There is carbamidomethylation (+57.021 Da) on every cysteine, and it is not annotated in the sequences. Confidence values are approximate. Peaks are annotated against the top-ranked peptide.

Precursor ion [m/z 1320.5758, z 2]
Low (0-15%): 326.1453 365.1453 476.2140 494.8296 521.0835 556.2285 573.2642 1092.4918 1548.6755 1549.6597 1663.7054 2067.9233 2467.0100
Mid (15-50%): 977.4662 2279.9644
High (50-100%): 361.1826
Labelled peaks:
361.18 y_3 +GER
476.21 y_4 +N(+0.98)
573.26 y_5 +P
977.47 y_9
1092.49 y_10 +D
365.15 b_4
1548.68 b_14
1663.71 b_15 +D
2067.92 b_19
2279.96 b_21 +PN(+0.98)
556.23 y_5-NH3
Best hit: GGSYIYSSEEGFRDDIGSFPN(+0.98)GER (0.90)
Modifications: deamidation on N21
Monoisotopic mass: 2639.1412 Da
Error: -1.6 ppm
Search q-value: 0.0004
Taxon: Escherichia coli

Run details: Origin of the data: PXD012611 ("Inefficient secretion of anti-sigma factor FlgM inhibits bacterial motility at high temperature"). Source species: Escherichia coli. Recorded for this sample: run type: fraction series; material: cells; pool: peptides of all growth temperatures (37°C and 42°C); extract: high pH reversed-phase peptide fraction. Proteolysis: trypsin. These spectra were measured on Q Exactive.